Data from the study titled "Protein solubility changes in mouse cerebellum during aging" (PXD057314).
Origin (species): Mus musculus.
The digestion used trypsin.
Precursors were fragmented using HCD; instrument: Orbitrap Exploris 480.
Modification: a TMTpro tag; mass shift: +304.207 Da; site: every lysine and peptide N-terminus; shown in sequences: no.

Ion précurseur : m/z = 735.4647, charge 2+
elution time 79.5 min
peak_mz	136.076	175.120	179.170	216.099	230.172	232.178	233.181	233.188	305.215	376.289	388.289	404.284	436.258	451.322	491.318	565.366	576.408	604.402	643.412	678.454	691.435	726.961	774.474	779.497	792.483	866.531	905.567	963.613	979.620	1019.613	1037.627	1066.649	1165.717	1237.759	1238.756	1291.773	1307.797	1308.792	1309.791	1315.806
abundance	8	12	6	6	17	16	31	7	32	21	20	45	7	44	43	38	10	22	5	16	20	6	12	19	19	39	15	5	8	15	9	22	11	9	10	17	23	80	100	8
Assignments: {"y1": 451.322, "y2": 565.366, "y3": 678.454, "y4": 779.497, "y5": 866.531, "y6": 979.620, "y7": 1066.649, "b1": 404.284, "b2": 491.318, "b3": 604.402, "b4": 691.435, "b5": 792.483, "b6": 905.567, "b7": 1019.613, "b5-18": 774.474, "a1": 376.289, "a3": 576.408, "tag ion": 305.215}
Sequence: VSISTLNK
Confidence in the match: very strong
Modifications: only the fixed ones; Monoisotopic mass: 1468.9110 Da; Mass error: +2.6 ppm; Explained intensity: 52%; Precursor neutral mass: 1468.915 Da